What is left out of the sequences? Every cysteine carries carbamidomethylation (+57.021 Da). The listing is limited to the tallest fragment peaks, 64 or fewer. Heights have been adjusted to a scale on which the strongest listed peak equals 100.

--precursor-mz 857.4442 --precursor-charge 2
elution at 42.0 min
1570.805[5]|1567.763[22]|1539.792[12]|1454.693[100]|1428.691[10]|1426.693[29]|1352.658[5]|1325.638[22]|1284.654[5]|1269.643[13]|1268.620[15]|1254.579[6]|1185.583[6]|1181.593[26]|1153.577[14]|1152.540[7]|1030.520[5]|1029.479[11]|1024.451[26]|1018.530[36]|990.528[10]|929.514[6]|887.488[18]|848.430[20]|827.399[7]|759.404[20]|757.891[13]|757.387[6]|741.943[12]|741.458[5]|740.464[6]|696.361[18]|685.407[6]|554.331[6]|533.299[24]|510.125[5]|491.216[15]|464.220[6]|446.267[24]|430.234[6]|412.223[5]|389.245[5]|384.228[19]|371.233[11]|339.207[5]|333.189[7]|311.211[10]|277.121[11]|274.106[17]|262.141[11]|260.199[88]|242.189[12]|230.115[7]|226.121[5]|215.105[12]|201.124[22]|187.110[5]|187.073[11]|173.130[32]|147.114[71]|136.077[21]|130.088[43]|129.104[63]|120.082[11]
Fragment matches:
129.104 y1-H2O
130.088 y1-NH3
136.077 immonium Y
147.114 y1
173.130 a2
187.073 internal GE
201.124 b2
230.115 internal TQ
242.189 y2-H2O
260.199 y2
274.106 internal SGE
371.233 y3-H2O
389.245 y3
412.223 b4-H2O
430.234 b4
446.267 y4
533.299 y5
685.407 b6
696.361 y6
757.387 y13(2+)
827.399 y7
848.430 parent-H2O(2+)
887.488 b8
990.528 a9
1018.530 b9
1029.479 y9
1181.593 b10
1185.583 y10
1268.620 b11
1284.654 y11
1325.638 b12
1426.693 a13
1454.693 b13
1567.763 b14
Candidate: SLTQVRAMMYSGELK - very strong, 99%
PTMs: none
Elemental formula: C73H124N20O23S2
Calculated monoisotopic mass: 1712.8590 Da
Backbone bonds with an ion: 11 of 14
Protein match: Inosine-5'-monophosphate dehydrogenase 2 (IMPDH2, P12268)
Protein positions: 475-489
Observed mass: 1712.874 Da
Order not shown by the fragments: S1-L2, T3-Q4, A7-M8

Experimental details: The sample was prepared from Homo sapiens. Peptides were generated by digestion with trypsin. The data were collected using HCD fragmentation.